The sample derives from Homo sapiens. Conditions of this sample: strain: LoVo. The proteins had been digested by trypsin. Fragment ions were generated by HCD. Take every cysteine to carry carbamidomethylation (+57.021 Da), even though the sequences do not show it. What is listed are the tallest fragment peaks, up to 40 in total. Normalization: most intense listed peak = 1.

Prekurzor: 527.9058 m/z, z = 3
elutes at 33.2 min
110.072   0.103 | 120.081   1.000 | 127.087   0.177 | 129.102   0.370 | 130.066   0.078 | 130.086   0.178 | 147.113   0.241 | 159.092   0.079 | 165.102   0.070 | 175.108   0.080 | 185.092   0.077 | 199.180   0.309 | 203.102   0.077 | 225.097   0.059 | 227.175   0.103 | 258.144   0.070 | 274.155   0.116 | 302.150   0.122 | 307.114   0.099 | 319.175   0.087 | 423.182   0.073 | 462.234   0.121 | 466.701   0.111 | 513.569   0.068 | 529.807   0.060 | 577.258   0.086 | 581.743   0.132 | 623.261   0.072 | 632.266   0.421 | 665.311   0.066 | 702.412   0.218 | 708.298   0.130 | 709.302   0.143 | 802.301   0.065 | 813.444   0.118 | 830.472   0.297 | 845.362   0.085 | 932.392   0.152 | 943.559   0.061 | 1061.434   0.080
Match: (carb)-FKTTESHMDWEK
Confidence: confident, 99%
Chemical formula: C69H100N18O23S
Precursor error: +1.7 ppm
Explained intensity: 70%
From protein: Nucleolar transcription factor 1 (UBTF, P17480)
Location: 46-57
Precursor neutral mass: 1580.696 Da
Order not fixed by the main ion series: F1-K2, W10-E11
Ions assigned:
110.072,imm(H)
120.081,imm(F)
129.102,y1-H2O
130.066,y2-NH3++
130.086,y1-NH3
147.113,y1
159.092,imm(W)
175.108,internal TT-CO
185.092,internal TT-H2O
203.102,internal TT
225.097,internal SH
258.144,y2-H2O
302.150,b2-NH3
319.175,b2
423.182,y6++
462.234,y3
466.701,y7++
577.258,y4
581.743,y9++
623.261,y10-H2O++
632.266,y10++
708.298,y5
709.302,b11-H2O++
845.362,y6
932.392,y7
1061.434,y8